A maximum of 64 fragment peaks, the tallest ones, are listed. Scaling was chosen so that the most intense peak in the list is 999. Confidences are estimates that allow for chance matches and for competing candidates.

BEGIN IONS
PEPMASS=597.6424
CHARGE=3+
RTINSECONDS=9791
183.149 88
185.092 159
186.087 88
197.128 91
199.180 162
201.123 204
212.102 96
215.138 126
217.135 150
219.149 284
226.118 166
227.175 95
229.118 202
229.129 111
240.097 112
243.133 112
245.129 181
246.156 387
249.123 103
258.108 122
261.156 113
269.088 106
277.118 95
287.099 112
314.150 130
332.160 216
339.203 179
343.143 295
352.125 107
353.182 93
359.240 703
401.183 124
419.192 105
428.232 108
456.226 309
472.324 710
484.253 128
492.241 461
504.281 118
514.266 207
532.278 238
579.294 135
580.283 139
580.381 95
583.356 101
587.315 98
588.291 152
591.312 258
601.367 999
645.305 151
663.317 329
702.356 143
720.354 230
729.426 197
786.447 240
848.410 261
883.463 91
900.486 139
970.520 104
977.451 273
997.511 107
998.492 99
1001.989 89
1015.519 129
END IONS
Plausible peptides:
1. SPFSLMLDNGQEILAR [99%]
Mods: none | Molecular formula: C78H127N21O25S | Matched intensity: 61% | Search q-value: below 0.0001 | Species: Chlorobaculum tepidum | Order not shown by the fragments: S1-P2, A15-R16
Peak assignments:
* 185.092 = b2
* 186.087 = int(GQ)
* 199.180 = int(IL-CO)
* 201.123 = int(SL)
* 215.138 = int(EI-CO)
* 217.135 = int(PF-CO)
* 227.175 = int(IL)
* 229.118 = int(LD)
* 229.129 = y2-NH3
* 240.097 = int(QE-H2O)
* 243.133 = int(EI)
* 245.129 = int(PF)
* 246.156 = y2
* 258.108 = int(QE)
* 287.099 = int(DNG)
* 314.150 = b3-H2O
* 332.160 = b3
* 359.240 = y3
* 401.183 = b4-H2O
* 419.192 = b4
* 472.324 = y4
* 504.281 = a5
* 514.266 = b5-H2O
* 532.278 = b5
* 583.356 = y5-H2O
* 601.367 = y5
* 645.305 = b6-H2O
* 663.317 = b6
* 729.426 = y6
* 786.447 = y7
* 883.463 = y8-NH3
* 900.486 = y8
* 997.511 = y9-H2O
* 998.492 = y9-NH3
* 1015.519 = y9

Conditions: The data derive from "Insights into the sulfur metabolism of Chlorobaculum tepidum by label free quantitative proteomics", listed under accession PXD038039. Sample origin: Chlorobaculum tepidum TLS. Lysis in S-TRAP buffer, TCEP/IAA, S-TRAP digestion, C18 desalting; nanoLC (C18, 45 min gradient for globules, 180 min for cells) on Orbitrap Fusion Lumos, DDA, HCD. The sample: material: whole cell lysate; time: 20 hours post incubation. Protein digestion was performed with trypsin. The technique used to fragment the peptides was HCD.